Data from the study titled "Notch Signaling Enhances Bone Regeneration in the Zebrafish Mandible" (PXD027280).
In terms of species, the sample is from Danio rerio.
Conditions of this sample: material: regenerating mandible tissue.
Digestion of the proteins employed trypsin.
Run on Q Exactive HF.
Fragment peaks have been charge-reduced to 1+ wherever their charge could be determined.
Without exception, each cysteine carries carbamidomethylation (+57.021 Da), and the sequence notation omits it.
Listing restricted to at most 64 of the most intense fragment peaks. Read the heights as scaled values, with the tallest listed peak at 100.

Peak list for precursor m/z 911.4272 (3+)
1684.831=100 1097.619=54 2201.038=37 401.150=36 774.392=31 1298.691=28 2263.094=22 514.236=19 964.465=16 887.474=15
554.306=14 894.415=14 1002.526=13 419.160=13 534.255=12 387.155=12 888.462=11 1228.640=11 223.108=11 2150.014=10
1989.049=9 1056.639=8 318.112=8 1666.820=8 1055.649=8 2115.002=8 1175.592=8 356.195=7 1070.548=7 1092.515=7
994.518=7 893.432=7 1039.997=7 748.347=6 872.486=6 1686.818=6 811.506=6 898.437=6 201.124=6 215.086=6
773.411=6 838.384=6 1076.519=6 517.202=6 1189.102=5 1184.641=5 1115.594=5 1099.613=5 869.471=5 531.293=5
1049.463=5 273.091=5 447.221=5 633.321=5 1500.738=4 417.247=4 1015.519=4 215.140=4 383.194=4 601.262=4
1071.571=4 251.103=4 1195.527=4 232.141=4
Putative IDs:
1. DAMTISWNEPSSDGGSPILGYHIER - 99%
Elemental formula: C118H178N32O41S
Error: +1.8 ppm
Share of listed intensity explained: 60%
Bonds covered: 13 of 24
Taxon: Danio rerio
Measured neutral mass: 2731.260 Da
Interpreted peaks:
IS internal	201.124
TI internal	215.140
b_3	318.112
PSSD internal	387.155
b_4-H2O	401.150
y_3	417.247
b_4	419.160
b_5-H2O	514.236
SWNE internal	517.202
y_4	554.306
b_6-H2O	601.262
y_6	774.392
y_7-H2O	869.471
y_7	887.474
y_17-H2O^2	898.437
y_18^2	964.465
y_20-NH3^2	1092.515
y_9	1097.619
y_10	1184.641
y_12	1298.691
y_14	1500.738
y_16-H2O	1666.820
y_16	1684.831
y_20	2201.038